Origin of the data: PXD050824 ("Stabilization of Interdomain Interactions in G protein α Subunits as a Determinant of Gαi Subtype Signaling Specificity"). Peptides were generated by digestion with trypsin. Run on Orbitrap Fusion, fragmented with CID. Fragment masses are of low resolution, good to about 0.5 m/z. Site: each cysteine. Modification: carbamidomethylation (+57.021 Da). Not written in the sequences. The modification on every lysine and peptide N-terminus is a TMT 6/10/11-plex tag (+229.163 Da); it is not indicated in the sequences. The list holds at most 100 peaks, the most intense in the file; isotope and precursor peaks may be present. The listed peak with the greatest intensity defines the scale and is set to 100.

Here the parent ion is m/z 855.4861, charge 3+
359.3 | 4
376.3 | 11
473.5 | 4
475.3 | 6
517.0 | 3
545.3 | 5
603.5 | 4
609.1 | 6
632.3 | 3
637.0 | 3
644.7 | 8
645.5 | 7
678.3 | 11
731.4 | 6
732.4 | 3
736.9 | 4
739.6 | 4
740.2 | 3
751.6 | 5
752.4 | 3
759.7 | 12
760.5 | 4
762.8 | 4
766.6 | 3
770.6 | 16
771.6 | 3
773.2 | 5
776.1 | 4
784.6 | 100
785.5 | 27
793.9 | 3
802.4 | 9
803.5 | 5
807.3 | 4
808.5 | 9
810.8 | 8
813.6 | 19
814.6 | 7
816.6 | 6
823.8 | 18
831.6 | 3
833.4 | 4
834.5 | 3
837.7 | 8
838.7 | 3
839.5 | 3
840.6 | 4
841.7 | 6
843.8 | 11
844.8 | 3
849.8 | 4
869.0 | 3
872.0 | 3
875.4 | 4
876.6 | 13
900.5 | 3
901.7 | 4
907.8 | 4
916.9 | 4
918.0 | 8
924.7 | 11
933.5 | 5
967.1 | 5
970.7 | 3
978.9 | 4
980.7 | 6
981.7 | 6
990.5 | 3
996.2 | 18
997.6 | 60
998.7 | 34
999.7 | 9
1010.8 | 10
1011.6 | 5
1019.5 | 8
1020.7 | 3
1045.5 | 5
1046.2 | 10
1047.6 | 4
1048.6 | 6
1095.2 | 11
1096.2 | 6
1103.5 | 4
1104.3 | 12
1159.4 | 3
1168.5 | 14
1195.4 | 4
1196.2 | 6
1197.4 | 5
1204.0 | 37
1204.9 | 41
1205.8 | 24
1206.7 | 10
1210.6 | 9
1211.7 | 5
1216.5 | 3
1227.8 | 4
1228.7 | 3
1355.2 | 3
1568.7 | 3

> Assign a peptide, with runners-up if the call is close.
EGESVAMNYKPSPLQVK [firm, 99%]

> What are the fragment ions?
  376.3 y1
  475.3 y2
  545.3 b3
  603.5 y3
  632.3 b4
  678.3 y8²⁺
  731.4 b5
  732.4 b5 M+1
  759.7 y9²⁺
  784.6 b10²⁺
  802.4 b6
  803.5 b6 M+1
  813.6 y5
  814.6 y5 M+1
  816.6 y10²⁺
  876.6 b12²⁺
  900.5 y6
  918.0 y12²⁺
  933.5 b7
  967.1 y13²⁺
  981.7 b14²⁺
  997.6 y7
  998.7 y7 M+1
  1010.8 y14²⁺
  1047.6 b8
  1095.2 b16²⁺
  1210.6 b9
  1211.7 b9 M+1

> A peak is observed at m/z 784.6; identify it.
The peak at m/z 784.6 is b10²⁺: the first 10 residues (EGESVAMNYK), charge 2+.

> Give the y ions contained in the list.
y1, y2, y3, y5, y6, y7, y8, y9, y10, y12, y13 and y14.